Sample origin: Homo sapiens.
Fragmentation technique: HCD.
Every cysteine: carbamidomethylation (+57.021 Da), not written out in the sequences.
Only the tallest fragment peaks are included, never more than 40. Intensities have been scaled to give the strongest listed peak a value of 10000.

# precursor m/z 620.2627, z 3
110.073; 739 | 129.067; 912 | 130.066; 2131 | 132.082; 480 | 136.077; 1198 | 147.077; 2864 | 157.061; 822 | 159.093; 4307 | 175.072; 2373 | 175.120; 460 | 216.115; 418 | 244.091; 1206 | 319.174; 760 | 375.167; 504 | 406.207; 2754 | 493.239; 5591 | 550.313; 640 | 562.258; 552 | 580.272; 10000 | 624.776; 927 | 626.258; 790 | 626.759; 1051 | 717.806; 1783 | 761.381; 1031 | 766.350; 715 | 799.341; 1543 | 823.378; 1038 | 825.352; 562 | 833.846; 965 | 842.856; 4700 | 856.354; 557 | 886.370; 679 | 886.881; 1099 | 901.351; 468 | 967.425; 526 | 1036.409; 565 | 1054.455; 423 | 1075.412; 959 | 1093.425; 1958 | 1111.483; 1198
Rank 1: SSSYGQ[+0.9840]HGSGSGWSSSSGR
P(correct): 0.99
Mods: deamidation on Q6
Formula: C74H107N25O32
From protein: Hornerin (HRNR, Q86YZ3)
Species: Homo sapiens
Measured neutral mass: 1857.766 Da
Residues whose order the peaks leave open: G5-Q6, G10-S11, S17-G18
Assigned peaks:
110.073; 739 "imm. H" | 129.067; 912 "none" | 130.066; 2131 "none" | 132.082; 480 "none" | 136.077; 1198 "imm. Y" | 147.077; 2864 "a(2)" | 157.061; 822 "b(2)-H2O" | 159.093; 4307 "imm. W" | 175.072; 2373 "b(2)" | 175.120; 460 "y(1)" | 216.115; 418 "none" | 244.091; 1206 "b(3)-H2O" | 319.174; 760 "y(3)" | 375.167; 504 "y(7)-NH3^2" | 406.207; 2754 "y(4)" | 493.239; 5591 "y(5)" | 550.313; 640 "none" | 562.258; 552 "y(6)-H2O" | 580.272; 10000 "y(6)" | 624.776; 927 "y(13)^2" | 626.258; 790 "none" | 626.759; 1051 "none" | 717.806; 1783 "y(15)^2" | 761.381; 1031 "none" | 766.350; 715 "y(7)" | 799.341; 1543 "y(16)^2" | 823.378; 1038 "y(8)" | 825.352; 562 "none" | 833.846; 965 "y(17)-H2O^2" | 842.856; 4700 "y(17)^2" | 856.354; 557 "none" | 886.370; 679 "y(18)^2" | 886.881; 1099 "none" | 901.351; 468 "none" | 967.425; 526 "y(10)" | 1036.409; 565 "b(11)" | 1054.455; 423 "y(11)" | 1075.412; 959 "b(12)-H2O" | 1093.425; 1958 "b(12)" | 1111.483; 1198 "y(12)"